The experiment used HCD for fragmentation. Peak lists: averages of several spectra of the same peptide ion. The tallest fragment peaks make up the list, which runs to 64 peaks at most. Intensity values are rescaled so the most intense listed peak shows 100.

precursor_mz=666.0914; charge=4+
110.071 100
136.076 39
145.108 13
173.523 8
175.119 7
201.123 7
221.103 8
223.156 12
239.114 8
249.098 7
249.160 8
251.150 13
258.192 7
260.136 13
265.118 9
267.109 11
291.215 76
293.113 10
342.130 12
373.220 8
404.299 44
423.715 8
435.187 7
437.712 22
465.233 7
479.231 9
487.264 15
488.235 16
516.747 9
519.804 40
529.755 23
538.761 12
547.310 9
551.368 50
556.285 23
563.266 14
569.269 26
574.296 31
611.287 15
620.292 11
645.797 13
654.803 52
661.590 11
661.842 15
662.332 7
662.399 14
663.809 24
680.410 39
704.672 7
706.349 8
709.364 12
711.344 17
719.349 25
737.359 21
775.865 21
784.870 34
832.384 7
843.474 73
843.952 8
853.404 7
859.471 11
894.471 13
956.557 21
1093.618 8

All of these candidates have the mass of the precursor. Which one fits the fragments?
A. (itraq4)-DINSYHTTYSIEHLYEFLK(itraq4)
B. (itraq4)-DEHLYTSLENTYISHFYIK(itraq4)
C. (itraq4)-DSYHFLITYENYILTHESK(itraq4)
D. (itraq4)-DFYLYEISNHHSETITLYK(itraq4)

(A)

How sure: confident
What each peak is:
imm H: 110.07
imm Y: 136.08
intact tag: 145.11
internal SI: 201.12
internal HT-18: 221.10
internal HL-28: 223.16
internal HT: 239.11
internal EH-18: 249.10
internal HL: 251.15
b1: 260.14
internal TY: 265.12
internal EH: 267.11
y1: 291.22
internal YE: 293.11
b2: 373.22
y2: 404.30
b6^2: 437.71
internal TYSI: 465.23
b7-18^2: 479.23
b3: 487.26
b7^2: 488.24
b8-18^2: 529.76
b8^2: 538.76
y7^2: 547.31
y3: 551.37
b4-18: 556.29
b13^3: 569.27
b4: 574.30
b9-18^2: 611.29
b9^2: 620.29
b10-18^2: 654.80
precursor-18^4: 661.59
precursor-17^4: 661.84
y4-18: 662.40
b10^2: 663.81
y4: 680.41
a5: 709.36
b11-18^2: 711.34
b5-18: 719.35
b5: 737.36
b12-18^2: 775.87
b12^2: 784.87
y5: 843.47
y12^2: 843.95
b13^2: 853.40
y13^2: 894.47
y6: 956.56
y7: 1093.62